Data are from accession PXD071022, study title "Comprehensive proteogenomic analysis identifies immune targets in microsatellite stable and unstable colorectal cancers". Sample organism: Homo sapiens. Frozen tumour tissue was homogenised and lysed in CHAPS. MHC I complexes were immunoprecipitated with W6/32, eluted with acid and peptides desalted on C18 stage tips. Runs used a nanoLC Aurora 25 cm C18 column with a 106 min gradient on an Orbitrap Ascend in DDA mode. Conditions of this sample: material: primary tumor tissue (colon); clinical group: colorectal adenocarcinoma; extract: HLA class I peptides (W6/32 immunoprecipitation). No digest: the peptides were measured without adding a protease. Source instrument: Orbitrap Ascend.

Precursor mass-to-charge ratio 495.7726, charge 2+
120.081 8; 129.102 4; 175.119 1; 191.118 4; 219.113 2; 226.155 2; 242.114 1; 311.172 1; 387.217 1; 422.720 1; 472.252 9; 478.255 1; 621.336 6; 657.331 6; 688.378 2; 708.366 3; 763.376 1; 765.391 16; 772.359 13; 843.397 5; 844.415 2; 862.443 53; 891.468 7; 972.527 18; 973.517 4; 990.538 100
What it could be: {"KPGSPYRSV": "secure"}
Formula: C44H71N13O13
Monoisotopic mass: 989.5294 Da
Precursor mass error: +1.2 ppm
Explained intensity: 67%
Residues whose order the peaks leave open: P5-V9
Annotated peaks:
* 621.336 = y5
* 311.172 = y5(2+)
* 708.366 = y6
* 765.391 = y7
* 862.443 = y8
* 226.155 = b2
* 422.720 = y8-H2O(2+)
* 990.538 = p
* 242.114 = internal PGS